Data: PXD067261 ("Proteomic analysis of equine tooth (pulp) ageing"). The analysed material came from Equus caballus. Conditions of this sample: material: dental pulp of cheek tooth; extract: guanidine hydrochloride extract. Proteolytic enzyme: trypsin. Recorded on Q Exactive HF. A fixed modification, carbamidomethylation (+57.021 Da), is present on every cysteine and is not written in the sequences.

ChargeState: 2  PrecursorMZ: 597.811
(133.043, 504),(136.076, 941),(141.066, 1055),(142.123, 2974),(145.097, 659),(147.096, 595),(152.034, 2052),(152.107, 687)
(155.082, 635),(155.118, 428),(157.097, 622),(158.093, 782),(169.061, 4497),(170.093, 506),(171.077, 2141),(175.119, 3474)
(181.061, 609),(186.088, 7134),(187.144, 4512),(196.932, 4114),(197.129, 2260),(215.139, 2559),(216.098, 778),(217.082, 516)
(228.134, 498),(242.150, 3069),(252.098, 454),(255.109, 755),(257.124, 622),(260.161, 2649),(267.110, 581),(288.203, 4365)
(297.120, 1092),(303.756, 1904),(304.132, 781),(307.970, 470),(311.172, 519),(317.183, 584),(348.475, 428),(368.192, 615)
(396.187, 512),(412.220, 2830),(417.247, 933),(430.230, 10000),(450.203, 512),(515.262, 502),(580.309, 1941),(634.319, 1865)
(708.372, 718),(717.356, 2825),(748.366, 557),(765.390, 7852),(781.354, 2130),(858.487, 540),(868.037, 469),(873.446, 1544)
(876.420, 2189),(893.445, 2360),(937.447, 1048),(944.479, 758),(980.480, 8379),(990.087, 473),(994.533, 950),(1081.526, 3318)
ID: ITSQGQYELR
Confidence in the match: almost certain, 99%
Elemental formula: C51H83N15O18
Intensity explained: 57%
From protein: Tenascin (TNC, A0A3Q2HD92)
Protein's organism: Equus caballus
Neutral mass: 1193.607 Da
Residues whose order the peaks leave open: none
Fragment matches:
y1 175.119
y2 288.203
y3 417.247
y4 580.309
y5 708.372
y6 765.390
y7 893.445
y8 980.480
y9 1081.526
b2 215.139
b4 430.230
y1-NH3 158.093
y6-NH3 748.366
y7-NH3 876.420
b2-H2O 197.129
b4-H2O 412.220
a2 187.144
int(QG) 186.088
int(SQ) 216.098
Y immonium 136.076